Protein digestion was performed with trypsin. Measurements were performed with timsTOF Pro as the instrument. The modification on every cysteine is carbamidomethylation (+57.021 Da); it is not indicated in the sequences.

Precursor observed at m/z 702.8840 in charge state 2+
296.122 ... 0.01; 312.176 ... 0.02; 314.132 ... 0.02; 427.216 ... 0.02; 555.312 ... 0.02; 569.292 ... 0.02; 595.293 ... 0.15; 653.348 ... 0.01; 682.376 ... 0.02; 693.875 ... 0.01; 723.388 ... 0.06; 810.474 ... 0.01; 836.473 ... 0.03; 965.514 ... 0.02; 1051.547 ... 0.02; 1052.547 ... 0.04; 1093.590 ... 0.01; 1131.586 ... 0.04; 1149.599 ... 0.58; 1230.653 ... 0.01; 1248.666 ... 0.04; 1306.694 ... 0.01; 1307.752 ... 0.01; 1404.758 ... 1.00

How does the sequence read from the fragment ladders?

The precursor's neutral mass is 1403.753 Da, given m/z 702.8840 and charge 2+.

The y-ion series, read from the C-terminus, with a start of 19.018 (water plus a proton):
y2 312.176: +293.158 = a gap, perhaps H + R
y? 595.293: +283.117 = a gap, perhaps P + W
y? 723.388: +128.095 = K
y? 836.473: +113.085 = L/I
y? 965.514: +129.041 = E
y? 1052.547: +87.033 = S
y? 1149.599: +97.052 = P
y? 1248.666: +99.067 = V
Between the last y ion and the whole peptide (MH+): 156.09 = a gap, perhaps R, or G + V

Starting from a proton (1.007), the b series reads from the N-terminus:
b? 569.292: +568.285 = residues not identified by this step
b? 682.376: +113.084 = L/I
b? 810.474: +128.098 = K
b? 1093.590: +283.116 = a gap, perhaps P + W
b? 1230.653: +137.063 = H
The gap from the last b ion to the whole peptide (MH+, less water) is 156.10, which corresponds to R

Sequence with mass gaps: <gap 156.09>VPSELK<gap 283.116>HR. Any L could be I.

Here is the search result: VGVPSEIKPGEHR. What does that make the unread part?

156.09 = VG (calculated 156.090)
283.116 = PGE (calculated 283.117)
The peptide's calculated mass is 1403.752 Da.

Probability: 0.99
Assigned peaks:
312.176 y2
595.293 y5
723.388 y6
836.473 y7
965.514 y8
1052.547 y9
1149.599 y10
1248.666 y11
653.348 y12^2
569.292 b6
682.376 b7
810.474 b8
1093.590 b11
1230.653 b12
1131.586 y10-18
693.875 precursor-18^2
1404.758 precursor
296.122 internal-PSE-18
314.132 internal-PSE
427.216 internal-PSEI
555.312 internal-PSEIK